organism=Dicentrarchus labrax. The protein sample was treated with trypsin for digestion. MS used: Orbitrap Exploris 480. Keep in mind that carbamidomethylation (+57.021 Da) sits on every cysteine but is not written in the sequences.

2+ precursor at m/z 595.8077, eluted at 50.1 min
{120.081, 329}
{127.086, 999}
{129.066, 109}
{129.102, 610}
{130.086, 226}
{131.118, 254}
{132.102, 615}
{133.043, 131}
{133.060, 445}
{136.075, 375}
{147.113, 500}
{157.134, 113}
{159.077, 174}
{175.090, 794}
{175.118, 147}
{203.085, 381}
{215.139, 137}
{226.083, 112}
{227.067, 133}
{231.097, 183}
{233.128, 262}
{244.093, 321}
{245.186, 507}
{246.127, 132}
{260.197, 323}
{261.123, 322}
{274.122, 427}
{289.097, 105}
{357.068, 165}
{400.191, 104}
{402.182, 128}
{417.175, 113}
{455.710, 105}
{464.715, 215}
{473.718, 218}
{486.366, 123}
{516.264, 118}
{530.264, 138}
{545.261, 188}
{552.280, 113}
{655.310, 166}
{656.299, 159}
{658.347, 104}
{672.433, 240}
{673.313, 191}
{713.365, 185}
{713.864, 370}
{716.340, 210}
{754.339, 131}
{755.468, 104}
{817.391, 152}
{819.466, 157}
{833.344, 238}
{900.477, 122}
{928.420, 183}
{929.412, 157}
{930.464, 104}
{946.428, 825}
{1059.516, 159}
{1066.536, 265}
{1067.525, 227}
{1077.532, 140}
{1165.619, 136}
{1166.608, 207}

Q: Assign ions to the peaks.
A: {"132.102": "y1 +L", "245.186": "y2 +L", "1077.532": "y9", "274.122": "b2 +IC", "402.182": "b3 +Q", "716.340": "b6 +KDA", "817.391": "b7 +T", "946.428": "b8 +E", "473.718": "b8++", "1059.516": "b9 +L", "530.264": "b9++", "900.477": "y8-NH3", "400.191": "b7-H2O++", "928.420": "b8-H2O", "929.412": "b8-NH3", "464.715": "b8-H2O++", "246.127": "a2", "133.043": "Imm-C(cam)"}

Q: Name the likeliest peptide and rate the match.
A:
- ICQKDATELL (0.99)